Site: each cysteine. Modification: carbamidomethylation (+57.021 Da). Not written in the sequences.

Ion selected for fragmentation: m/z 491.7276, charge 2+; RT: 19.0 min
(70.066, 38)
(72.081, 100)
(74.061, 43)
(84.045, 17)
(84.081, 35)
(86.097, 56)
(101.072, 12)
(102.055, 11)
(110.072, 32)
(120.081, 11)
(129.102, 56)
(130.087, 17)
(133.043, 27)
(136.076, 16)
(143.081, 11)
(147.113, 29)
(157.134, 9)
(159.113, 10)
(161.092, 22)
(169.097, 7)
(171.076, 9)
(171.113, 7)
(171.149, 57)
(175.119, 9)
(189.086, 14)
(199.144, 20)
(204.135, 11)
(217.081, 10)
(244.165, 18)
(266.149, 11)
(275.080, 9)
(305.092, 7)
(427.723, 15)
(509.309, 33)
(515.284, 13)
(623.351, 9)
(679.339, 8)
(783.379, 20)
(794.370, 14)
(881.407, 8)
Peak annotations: 147.113 [y1 +K], 679.339 [y6], 794.370 [y7 +D], 881.407 [y8 +S], 189.086 [b2 +TS], 129.102 [y1-H2O], 130.087 [y1-NH3], 171.076 [b2-H2O], 74.061 [a1], 161.092 [a2], 84.045 [E-H2O immonium], 84.081 [K-NH3 immonium], 102.055 [E immonium], 120.081 [F immonium]
Hits:
  TSDNAEAFK (prob. 85%)
PTMs: none | Formula: C41H63N11O17 | Monoisotopic mass: 981.4403 Da | Precursor mass error: +0.3 ppm | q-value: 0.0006 | Protein: malate dehydrogenase (GL50803_003331, E2RU65) | Taxon: Giardia intestinalis | Termini: one end was not made by the enzyme

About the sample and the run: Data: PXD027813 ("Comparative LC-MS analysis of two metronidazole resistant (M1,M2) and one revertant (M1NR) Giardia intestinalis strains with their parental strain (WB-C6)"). The sample material stems from Giardia lamblia ATCC 50803. Recorded for this sample: material: trophozoite cells; medium: TYI-S-33; strain: WB-C6; genotype: parental, metronidazole sensitive. Protein cleavage by trypsin. MS/MS on Q Exactive Plus, fragmentation by HCD.